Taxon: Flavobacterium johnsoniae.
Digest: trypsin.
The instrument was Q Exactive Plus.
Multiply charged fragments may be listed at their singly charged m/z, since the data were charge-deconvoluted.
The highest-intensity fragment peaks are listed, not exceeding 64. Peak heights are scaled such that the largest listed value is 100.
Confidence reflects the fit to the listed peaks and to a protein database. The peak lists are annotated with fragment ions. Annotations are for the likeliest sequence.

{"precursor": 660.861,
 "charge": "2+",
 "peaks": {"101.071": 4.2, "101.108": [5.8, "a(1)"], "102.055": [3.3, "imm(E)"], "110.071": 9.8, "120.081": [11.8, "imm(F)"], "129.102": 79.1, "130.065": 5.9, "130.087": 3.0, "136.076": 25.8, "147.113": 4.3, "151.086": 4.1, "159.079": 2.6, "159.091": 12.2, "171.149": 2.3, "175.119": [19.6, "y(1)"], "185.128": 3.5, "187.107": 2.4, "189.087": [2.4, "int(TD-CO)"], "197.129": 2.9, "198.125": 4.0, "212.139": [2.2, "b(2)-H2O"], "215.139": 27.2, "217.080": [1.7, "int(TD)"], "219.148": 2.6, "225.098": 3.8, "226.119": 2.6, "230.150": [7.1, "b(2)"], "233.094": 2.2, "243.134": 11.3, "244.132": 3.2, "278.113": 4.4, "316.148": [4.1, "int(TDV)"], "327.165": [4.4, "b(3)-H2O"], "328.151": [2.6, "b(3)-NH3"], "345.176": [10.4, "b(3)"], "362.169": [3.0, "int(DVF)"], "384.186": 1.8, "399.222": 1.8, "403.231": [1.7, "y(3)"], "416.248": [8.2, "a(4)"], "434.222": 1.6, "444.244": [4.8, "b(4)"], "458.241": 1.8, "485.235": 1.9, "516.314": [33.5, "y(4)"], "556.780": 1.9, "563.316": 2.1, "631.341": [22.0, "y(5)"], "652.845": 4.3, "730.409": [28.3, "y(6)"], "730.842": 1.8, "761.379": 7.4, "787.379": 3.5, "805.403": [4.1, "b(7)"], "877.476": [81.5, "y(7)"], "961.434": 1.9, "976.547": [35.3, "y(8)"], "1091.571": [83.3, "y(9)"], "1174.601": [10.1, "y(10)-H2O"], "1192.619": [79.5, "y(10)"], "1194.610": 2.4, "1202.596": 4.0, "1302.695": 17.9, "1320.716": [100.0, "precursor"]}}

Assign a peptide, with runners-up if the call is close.
1) KTDVFVDLVER (confident, 99%)